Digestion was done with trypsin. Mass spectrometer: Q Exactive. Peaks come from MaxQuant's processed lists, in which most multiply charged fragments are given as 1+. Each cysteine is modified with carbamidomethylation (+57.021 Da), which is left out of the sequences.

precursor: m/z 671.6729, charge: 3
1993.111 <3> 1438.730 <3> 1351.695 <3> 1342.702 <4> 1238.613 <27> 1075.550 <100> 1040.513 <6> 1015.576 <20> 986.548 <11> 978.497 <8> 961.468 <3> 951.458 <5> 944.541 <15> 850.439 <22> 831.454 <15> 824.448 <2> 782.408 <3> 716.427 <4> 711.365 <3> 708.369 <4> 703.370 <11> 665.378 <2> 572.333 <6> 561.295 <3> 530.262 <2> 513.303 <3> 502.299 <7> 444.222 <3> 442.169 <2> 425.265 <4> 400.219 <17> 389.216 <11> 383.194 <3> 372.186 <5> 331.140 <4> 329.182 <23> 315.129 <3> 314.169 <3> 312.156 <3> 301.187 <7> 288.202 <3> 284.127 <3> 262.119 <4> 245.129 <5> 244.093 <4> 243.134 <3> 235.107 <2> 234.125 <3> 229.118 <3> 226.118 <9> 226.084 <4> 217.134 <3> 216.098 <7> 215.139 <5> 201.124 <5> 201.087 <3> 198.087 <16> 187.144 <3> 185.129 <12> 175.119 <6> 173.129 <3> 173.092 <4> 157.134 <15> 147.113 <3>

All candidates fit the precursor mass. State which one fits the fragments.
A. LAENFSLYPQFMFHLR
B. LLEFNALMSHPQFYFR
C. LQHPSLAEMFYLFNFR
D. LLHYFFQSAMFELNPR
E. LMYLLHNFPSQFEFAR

A.

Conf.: near certain
Explained peaks: y1 = 175.12 | y2 = 288.20 | y3 = 425.27 | y4 = 572.33 | y5 = 703.37 | y6 = 850.44 | y7 = 978.50 | y8 = 1075.55 | y9 = 1238.61 | y10 = 1351.70 | y11 = 1438.73 | b2 = 185.13 | b3 = 314.17 | y7-NH3 = 961.47 | a2 = 157.13 | AE-CO internal = 173.09 | SL-CO internal = 173.13 | AE internal = 201.09 | SL internal = 201.12 | EN-CO internal = 216.10 | EN-H2O internal = 226.08 | PQ internal = 226.12 | NF-CO internal = 234.13 | FS internal = 235.11 | EN internal = 244.09 | NF internal = 262.12 | AEN internal = 315.13